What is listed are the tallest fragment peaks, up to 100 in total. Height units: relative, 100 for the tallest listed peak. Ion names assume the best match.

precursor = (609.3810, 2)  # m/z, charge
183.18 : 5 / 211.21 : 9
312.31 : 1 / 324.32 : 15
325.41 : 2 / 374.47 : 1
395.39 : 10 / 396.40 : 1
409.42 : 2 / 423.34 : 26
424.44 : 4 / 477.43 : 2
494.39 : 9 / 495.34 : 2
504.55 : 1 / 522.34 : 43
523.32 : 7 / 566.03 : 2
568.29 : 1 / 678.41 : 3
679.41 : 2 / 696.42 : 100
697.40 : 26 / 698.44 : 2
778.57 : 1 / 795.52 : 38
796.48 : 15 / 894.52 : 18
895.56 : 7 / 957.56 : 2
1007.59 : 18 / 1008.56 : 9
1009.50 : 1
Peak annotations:
183.18  a2
211.21  b2
324.32  b3
395.39  a4
423.34  b4
424.44  b4 isotope
494.39  a5
522.34  b5
523.32  b5 isotope
678.41  y6-H2O
696.42  y6
697.40  y6 isotope
795.52  y7
796.48  y7 isotope
894.52  y8
895.56  y8 isotope
1007.59  y9
1008.56  y9 isotope
Assignment: PLLVVPPQINK (confidence 99%)
Modified residues: none
Calculated monoisotopic mass: 1216.7543 Da
Precursor mass error: -5.7 ppm
Backbone bonds with an ion: 4 of 10
Order taken from the database: P1-L2, P6-K11

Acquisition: Taxon: Pseudomonas putida KT2440. Protease: trypsin. The mass spectrometer used was LTQ Orbitrap Velos, with CID as the fragmentation method. Expect fragment mass errors of up to 0.5 m/z.